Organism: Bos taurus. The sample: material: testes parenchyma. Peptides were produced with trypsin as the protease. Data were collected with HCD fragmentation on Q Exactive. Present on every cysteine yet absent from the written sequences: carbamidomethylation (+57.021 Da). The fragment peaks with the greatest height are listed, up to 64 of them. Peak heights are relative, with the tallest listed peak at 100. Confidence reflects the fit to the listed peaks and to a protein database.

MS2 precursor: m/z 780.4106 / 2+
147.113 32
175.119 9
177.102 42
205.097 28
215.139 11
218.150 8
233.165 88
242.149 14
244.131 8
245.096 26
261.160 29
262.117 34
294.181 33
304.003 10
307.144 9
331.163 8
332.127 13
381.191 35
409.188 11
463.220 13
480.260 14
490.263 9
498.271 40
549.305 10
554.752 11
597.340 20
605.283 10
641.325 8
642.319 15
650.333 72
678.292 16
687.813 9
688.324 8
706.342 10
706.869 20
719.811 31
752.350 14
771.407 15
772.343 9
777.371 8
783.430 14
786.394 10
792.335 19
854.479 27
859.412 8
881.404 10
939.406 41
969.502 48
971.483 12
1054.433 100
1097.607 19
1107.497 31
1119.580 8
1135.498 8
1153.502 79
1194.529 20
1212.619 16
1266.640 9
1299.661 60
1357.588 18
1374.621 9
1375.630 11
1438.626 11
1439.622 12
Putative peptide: FISDKDASVVGFFK
Estimated confidence: 99%
PTMs: none; Elemental formula: C74H110N16O21; Monoisotopic mass: 1558.8031 Da; Precursor mass error: +2.2 ppm; Matched intensity: 45%; Precursor neutral mass: 1558.807 Da
Ion assignments: 147.11 y1+, 233.17 a2+, 244.13 internal-DK, 261.16 b2+, 294.18 y2+, 331.16 internal-SDK, 463.22 b4+, 480.26 y4-H2O+, 498.27 y4+, 549.31 y10++, 597.34 y5+, 641.33 y12-H2O++, 650.33 y12++, 688.32 b6-H2O+, 706.34 b6+, 706.87 y13++, 771.41 precursor-H2O++, 777.37 b7+, 783.43 y7+, 854.48 y8+, 969.50 y9+, 1097.61 y10+, 1119.58 b11+, 1212.62 y11+, 1266.64 b12+, 1299.66 y12+
Apparently also in the isolation window: GFGFVDFNSEEDAK (2+), giving 205.10 b2+, 218.15 y2+, 262.12 b3+, 409.19 b4+, 678.29 y6+, 792.34 y7+, 939.41 y8+, 1054.43 y9+, 1153.50 y10+, 1357.59 y12+